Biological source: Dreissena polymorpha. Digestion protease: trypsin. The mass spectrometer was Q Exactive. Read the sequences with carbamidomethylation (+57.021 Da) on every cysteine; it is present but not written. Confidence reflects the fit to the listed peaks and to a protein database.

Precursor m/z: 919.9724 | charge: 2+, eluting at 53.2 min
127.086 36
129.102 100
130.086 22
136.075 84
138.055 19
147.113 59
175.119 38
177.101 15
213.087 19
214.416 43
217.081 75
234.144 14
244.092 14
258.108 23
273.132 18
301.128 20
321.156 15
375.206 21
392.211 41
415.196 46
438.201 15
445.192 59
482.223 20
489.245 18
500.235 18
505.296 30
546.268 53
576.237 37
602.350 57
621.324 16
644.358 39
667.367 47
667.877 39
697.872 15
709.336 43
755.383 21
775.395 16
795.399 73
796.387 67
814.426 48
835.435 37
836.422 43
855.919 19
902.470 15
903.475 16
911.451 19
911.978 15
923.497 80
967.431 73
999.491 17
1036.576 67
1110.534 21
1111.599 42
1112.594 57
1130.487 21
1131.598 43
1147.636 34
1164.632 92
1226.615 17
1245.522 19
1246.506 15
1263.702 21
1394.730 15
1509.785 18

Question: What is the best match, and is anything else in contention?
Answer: SEIDMVQIKSEFERK (99%)

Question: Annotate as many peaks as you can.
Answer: 147.113 (y1); 795.399 (y6); 923.497 (y7); 1036.576 (y8); 1164.632 (y9); 1263.702 (y10); 1394.730 (y11); 697.872 (y11^2+); 1509.785 (y12); 755.383 (y12^2+); 217.081 (b2); 445.192 (b4); 576.237 (b5); 129.102 (y1-H2O); 130.086 (y1-NH3); 911.451 (prec-NH3^2+)

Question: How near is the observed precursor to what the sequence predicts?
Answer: Calc. m/z 919.9695, error +3.2 ppm.